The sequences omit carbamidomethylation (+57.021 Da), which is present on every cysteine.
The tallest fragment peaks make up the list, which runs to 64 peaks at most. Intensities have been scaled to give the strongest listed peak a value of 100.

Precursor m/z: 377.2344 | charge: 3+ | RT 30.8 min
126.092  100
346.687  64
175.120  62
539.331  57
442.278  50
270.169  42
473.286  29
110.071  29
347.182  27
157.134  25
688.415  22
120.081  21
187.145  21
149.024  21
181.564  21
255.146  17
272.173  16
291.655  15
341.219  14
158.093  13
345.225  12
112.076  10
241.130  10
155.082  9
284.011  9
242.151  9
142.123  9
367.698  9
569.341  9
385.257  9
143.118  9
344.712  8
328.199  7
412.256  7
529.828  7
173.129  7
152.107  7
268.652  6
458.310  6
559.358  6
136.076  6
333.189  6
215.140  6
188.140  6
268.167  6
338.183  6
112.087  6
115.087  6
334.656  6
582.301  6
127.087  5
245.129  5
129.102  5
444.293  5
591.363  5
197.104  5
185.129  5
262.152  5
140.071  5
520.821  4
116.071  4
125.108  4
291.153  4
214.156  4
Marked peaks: y(1) 175.120 | y(2) 345.225 | y(3) 444.293 | y(4) 591.363 | y(5) 688.415 | y(5)++ 344.712 | y(7)++ 473.286 | y(8)++ 529.828 | b(2) 185.129 | b(4) 442.278 | b(5) 539.331 | b(5)++ 270.169 | y(1)-NH3 158.093 | y(2)-NH3 328.199 | y(8)-H2O++ 520.821 | b(3)-H2O 268.167 | a(2) 157.134 | immonium R-NH3 112.087 | immonium F 120.081 | immonium K(ac)-NH3 126.092 | immonium K(ac) 143.118
Candidates, best first:
1. ALTRPFVK[Acetyl]R | almost certain
Precursor mass error: +4.1 ppm
Intensity explained: 52%
Cleavages seen: 7 of 8
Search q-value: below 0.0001
From protein: Eukaryotic translation initiation factor 3 subunit C (NIP1, P32497)
Position in protein: 428-436
Organism: Saccharomyces cerevisiae
Precursor neutral mass: 1128.681 Da
Residues whose order the peaks leave open: T3-R4

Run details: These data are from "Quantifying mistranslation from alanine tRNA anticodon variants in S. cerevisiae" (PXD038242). Organism(s): Saccharomyces cerevisiae. The sample: material: cells; medium: medium lacking leucine and uracil. Proteolysis was carried out with trypsin. Spectra were acquired by HCD fragmentation; the instrument was Orbitrap Eclipse.